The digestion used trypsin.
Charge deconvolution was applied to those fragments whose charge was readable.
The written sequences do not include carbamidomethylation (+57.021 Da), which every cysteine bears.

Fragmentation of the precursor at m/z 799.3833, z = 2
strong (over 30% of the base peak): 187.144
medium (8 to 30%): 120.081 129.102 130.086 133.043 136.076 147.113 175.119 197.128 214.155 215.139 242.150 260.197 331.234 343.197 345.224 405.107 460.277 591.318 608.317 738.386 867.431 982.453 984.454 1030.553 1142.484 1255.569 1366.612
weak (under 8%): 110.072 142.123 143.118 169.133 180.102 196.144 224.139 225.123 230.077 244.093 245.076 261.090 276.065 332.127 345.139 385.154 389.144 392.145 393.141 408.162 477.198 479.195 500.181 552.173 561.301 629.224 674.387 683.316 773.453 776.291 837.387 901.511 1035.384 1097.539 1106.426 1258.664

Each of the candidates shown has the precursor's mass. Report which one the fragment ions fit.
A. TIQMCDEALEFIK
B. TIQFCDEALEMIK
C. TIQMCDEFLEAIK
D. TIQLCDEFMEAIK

Answer: D, TIQLCDEFMEAIK. Ion types: b and y; matched: 5 for A, 5 for B, 7 for C and 12 for D.

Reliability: confident
Fragment assignments: 147.113 y1 +K, 260.197 y2 +I, 331.234 y3 +A, 460.277 y4 +E, 591.318 y5 +M, 738.386 y6 +F, 867.431 y7 +E, 982.453 y8 +D, 1142.484 y9 +C, 1255.569 y10 +L, 215.139 b2 +TI, 343.197 b3 +Q, 129.102 y1-H2O, 130.086 y1-NH3, 1366.612 y11-NH3, 683.316 y11-H2O++, 197.128 b2-H2O, 187.144 a2, 214.155 int(IQ-CO), 242.150 int(IQ), 245.076 int(DE), 261.090 int(ME), 276.065 int(CD), 332.127 int(MEA), 392.145 int(DEF), 405.107 int(CDE), 408.162 int(EFM), 479.195 int(FMEA), 552.173 int(CDEF), 120.081 imm(F), 133.043 imm(C(cam))